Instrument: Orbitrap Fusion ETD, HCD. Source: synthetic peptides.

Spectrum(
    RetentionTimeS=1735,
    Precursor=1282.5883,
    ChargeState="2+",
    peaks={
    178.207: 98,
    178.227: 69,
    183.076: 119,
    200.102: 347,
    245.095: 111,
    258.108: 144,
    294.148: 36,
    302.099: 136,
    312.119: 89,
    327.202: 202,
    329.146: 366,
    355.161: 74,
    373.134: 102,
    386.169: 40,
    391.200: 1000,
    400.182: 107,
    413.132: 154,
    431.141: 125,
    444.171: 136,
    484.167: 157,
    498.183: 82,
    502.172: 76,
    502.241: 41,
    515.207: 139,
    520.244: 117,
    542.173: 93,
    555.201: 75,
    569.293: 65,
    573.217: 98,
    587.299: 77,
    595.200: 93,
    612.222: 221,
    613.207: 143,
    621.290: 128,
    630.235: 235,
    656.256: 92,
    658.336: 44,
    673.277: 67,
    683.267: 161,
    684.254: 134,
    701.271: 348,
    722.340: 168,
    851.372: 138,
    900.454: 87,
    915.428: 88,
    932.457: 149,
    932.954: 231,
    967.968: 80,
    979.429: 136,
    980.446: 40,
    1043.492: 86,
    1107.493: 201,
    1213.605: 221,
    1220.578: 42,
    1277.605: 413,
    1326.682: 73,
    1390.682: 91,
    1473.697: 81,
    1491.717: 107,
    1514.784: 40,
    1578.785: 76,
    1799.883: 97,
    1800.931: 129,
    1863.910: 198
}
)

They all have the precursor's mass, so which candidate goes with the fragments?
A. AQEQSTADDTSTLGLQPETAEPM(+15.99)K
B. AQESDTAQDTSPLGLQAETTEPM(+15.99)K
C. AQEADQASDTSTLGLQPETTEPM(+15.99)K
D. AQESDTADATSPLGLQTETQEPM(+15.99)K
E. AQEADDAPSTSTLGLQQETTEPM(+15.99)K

Best fit: E
Compare the matched b and y ions: 5 for A, 9 for B, 10 for C, 10 for D and 22 for E.

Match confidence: secure
Annotation: 183.076 = b2-NH3+ | 200.102 = b2+ | 245.095 = internal PM(+15.99) | 258.108 = internal QE | 294.148 = y2+ | 302.099 = internal ADD | 312.119 = b3-NH3+ | 327.202 = y3-CH4SO+ | 329.146 = b3+ | 373.134 = internal ADDA | 386.169 = internal QQE | 391.200 = y3+ | 400.182 = b4+ | 431.141 = internal EADD | 444.171 = internal QEAD | 498.183 = b5-NH3+ | 502.241 = y4-H2O+ | 515.207 = b5+ | 520.244 = y4+ | 587.299 = internal PSTSTL | 612.222 = b6-H2O+ | 613.207 = b6-NH3+ | 621.290 = y5+ | 630.235 = b6+ | 658.336 = y6-CH4SO+ | 673.277 = a7+ | 683.267 = b7-H2O+ | 684.254 = b7-NH3+ | 701.271 = b7+ | 722.340 = y6+ | 851.372 = y7+ | 900.454 = y17-CH4SO++ | 915.428 = y8-CH4SO+ | 932.457 = y17++ | 932.954 = y17++ 13C | 967.968 = y18++ | 979.429 = y8+ | 980.446 = y8+ 13C | 1043.492 = y9-CH4SO+ | 1107.493 = y9+ | 1213.605 = y11-CH4SO+ | 1220.578 = y10+ | 1277.605 = y11+ | 1326.682 = y12-CH4SO+ | 1390.682 = y12+ | 1473.697 = y13-H2O+ | 1491.717 = y13+ | 1514.784 = y14-CH4SO+ | 1578.785 = y14+ | 1799.883 = y17-CH4SO+ | 1863.910 = y17+